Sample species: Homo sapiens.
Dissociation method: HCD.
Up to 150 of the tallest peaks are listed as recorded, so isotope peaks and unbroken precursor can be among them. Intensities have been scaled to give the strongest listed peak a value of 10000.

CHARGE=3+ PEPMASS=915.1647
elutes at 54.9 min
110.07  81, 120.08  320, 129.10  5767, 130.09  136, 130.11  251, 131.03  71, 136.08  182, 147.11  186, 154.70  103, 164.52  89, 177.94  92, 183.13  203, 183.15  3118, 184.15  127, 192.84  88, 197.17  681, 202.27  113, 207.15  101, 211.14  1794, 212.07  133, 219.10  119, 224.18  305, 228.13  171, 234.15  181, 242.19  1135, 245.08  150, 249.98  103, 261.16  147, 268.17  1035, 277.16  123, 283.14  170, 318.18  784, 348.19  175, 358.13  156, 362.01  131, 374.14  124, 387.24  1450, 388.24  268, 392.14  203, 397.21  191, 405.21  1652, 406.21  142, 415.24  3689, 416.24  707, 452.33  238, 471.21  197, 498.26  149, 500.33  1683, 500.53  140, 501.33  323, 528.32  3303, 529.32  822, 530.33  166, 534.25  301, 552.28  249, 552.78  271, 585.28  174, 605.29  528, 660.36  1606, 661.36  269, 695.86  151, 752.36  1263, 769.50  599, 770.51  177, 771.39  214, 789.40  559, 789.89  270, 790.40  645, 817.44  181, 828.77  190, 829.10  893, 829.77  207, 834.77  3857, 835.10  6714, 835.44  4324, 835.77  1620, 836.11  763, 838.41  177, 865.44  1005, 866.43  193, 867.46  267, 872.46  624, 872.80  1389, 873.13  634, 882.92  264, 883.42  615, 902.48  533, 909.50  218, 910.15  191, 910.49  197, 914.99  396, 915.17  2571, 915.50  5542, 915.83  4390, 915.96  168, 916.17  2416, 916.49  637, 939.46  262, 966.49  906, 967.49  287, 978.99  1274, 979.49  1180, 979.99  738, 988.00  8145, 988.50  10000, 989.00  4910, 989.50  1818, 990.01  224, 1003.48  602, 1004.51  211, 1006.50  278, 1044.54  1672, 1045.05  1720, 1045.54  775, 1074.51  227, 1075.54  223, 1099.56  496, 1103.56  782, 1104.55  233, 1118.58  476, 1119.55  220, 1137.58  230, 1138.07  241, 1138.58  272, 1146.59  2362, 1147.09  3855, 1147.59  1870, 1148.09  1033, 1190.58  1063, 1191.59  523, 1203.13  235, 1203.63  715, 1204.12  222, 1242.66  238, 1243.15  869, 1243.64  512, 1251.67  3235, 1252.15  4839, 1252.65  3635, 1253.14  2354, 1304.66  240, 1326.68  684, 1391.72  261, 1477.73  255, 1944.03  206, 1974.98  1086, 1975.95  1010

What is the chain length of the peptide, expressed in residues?
26 residues in total.

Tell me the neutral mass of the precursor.
Evaluating 3 × (m/z − 1.00728) gives 2742.472 Da.

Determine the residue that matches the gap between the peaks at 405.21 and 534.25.
The two peaks differ by 129.04; this matches glutamate (E), residue mass 129.04.

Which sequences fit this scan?
  KIPIGFIPLGETSSLSHTLFAESGNK: 99%

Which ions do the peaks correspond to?
  110.07 imm H
  120.08 imm F
  129.10 y1-H2O+
  130.09 y1-NH3+
  130.11 y1-H2O+ 13C
  147.11 y1+
  224.18 b2-H2O+
  242.19 b2+
  261.16 y2+
  268.17 int. PIG
  318.18 y3+
  397.21 int. PLGE
  405.21 y4+
  406.21 y4+ 13C
  415.24 int. PIGF
  416.24 int. PIGF 13C
  452.33 b4+
  498.26 int. PLGET
  528.32 int. PIGFI
  529.32 int. PIGFI 13C
  530.33 int. PIGFI 13C2
  534.25 y5+
  552.28 y10++
  552.78 y10++ 13C
  605.29 y6+
  695.86 y13++
  752.36 y7+
  769.50 b7+
  770.51 b7+ 13C
  834.77 y24+++
  835.10 y24+++ 13C
  835.44 y24+++ 13C2
  835.77 y24+++ 13C3
  865.44 y8+
  872.46 y25+++
  872.80 y25+++ 13C
  873.13 y25+++ 13C2
  882.92 y17++
  909.50 precursor-NH3+++
  915.17 precursor+++
  915.50 precursor+++ 13C
  915.83 precursor+++ 13C2
  916.17 precursor+++ 13C3
  939.46 y18++
  966.49 y9+
  967.49 y9+ 13C
  978.99 y19-H2O++
  979.49 y19-H2O++ 13C
  979.99 y19-H2O++ 13C2
  988.00 y19++
  988.50 y19++ 13C
  989.00 y19++ 13C2
  989.50 y19++ 13C3
  1044.54 y20++
  1045.05 y20++ 13C
  1103.56 y10+
  1104.55 y10+ 13C
  1137.58 y22-H2O++
  1146.59 y22++
  1147.09 y22++ 13C
  1147.59 y22++ 13C2
  1148.09 y22++ 13C3
  1190.58 y11+
  1191.59 y11+ 13C
  1203.13 y23++
  1242.66 y24-H2O++
  1243.15 y24-NH3++
  1251.67 y24++
  1477.73 y14+
  1974.98 y19+